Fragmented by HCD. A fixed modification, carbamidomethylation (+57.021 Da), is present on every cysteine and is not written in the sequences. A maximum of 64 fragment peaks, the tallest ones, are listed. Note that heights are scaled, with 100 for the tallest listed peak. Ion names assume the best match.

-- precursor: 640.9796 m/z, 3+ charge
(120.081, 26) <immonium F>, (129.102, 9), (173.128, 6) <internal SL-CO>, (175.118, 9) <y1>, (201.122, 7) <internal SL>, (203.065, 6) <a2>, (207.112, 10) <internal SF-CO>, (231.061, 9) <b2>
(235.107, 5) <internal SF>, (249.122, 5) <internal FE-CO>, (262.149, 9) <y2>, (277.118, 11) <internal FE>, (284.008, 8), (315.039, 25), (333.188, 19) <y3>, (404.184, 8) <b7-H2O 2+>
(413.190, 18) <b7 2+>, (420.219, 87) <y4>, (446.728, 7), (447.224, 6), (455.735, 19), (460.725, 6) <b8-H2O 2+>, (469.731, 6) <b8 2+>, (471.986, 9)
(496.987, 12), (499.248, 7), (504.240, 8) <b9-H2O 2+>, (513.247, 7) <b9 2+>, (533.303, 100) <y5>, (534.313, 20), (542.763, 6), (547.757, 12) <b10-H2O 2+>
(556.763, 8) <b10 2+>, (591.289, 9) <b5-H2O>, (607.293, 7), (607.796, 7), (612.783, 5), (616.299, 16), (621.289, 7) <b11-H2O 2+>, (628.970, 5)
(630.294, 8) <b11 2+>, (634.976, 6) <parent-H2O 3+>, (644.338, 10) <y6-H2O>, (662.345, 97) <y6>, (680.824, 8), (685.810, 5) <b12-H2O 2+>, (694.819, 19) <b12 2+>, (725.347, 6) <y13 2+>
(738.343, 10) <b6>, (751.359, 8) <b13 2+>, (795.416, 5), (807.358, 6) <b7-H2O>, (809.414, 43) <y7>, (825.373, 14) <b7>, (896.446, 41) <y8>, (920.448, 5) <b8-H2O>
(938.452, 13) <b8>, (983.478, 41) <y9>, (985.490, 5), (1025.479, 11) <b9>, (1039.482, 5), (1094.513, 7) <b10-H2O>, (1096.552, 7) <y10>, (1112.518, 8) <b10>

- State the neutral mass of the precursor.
  The value is 1919.917 Da, the product of (m/z − 1.00728) and 3.

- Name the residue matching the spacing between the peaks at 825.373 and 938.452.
  The gap is 113.079, which matches leucine or isoleucine (L/I), residue mass 113.084.

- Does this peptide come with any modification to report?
  None to report.

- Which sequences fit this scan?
  DDLKHESLSSFELSASR [very high, 99%]